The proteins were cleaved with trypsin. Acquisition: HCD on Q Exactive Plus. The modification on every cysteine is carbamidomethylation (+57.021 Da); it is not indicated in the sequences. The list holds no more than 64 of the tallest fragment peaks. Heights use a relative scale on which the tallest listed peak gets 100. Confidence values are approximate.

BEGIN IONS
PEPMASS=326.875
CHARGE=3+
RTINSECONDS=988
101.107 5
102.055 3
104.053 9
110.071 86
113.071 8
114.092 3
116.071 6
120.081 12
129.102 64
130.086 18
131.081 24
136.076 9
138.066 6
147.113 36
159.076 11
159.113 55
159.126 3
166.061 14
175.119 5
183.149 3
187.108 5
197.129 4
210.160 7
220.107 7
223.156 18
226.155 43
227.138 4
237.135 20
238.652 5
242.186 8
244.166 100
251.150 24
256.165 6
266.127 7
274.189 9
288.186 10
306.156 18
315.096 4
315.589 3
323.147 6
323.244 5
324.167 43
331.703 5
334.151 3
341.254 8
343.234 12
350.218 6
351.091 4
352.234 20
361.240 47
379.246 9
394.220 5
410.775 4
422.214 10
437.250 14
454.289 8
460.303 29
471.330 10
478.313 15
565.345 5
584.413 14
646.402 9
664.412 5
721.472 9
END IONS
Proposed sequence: ASVHIKVPK (99%)
Modifications: none | Matched intensity: 61% | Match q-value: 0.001 | Order not shown by the fragments: none
Marked peaks: 244.166 = y2 | 110.071 = imm H | 129.102 = y1-H2O | 361.240 = y6 2+ | 324.167 = internal SVH | 226.155 = y2-H2O | 147.113 = y1 | 131.081 = a2 | 130.086 = y1-NH3 | 306.156 = internal SVH-H2O | 478.313 = internal VHIK | 584.413 = y5 | 437.250 = internal SVHI | 343.234 = y3 | 159.076 = b2 | 471.330 = y4 | 379.246 = internal HIK | 721.472 = y6 | 454.289 = y8 2+ | 341.254 = internal IKV | 350.218 = internal VHI | 101.107 = imm K | 227.138 = y2-NH3 | 410.775 = y7 2+